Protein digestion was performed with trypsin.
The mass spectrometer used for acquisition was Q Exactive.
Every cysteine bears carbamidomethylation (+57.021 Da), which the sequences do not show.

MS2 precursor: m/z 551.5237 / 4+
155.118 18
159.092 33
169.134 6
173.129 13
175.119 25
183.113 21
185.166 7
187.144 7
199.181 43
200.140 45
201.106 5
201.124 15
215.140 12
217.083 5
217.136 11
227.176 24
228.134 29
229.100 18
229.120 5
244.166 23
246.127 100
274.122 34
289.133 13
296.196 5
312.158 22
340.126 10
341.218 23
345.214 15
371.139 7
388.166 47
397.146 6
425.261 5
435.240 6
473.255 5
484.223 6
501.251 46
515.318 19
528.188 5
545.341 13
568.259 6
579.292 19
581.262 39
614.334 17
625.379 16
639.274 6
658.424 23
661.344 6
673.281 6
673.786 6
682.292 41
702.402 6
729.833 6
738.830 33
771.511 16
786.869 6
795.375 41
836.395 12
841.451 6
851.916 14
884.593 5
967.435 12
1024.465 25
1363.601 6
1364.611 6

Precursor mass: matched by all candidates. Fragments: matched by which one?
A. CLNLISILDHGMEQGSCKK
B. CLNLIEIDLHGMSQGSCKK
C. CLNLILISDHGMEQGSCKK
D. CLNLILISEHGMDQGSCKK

Answer C: CLNLILISDHGMEQGSCKK. Count the b and y ions that match: 13 for A, 8 for B, 15 for C and 10 for D.

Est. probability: 0.99
Peak labels: 435.240 y3, 579.292 y5, 836.395 y7, 967.435 y8, 484.223 y8^2+, 1024.465 y9, 581.262 y10^2+, 682.292 y12^2+, 738.830 y13^2+, 795.375 y14^2+, 851.916 y15^2+, 274.122 b2, 388.166 b3, 501.251 b4, 614.334 b5, 673.281 y12-H2O^2+, 729.833 y13-H2O^2+, 786.869 y14-NH3^2+, 371.139 b3-NH3, 246.127 a2, 473.255 a4, 173.129 int. IS-CO, 183.113 int. IS-H2O, 199.181 int. LI-CO, 200.140 int. LN-CO, 201.124 int. IS, 227.176 int. LI, 228.134 int. LN, 289.133 int. CK, 340.126 int. SDH, 341.218 int. LNL, 397.146 int. SDHG, 673.786 y12-H2O^2+ isotope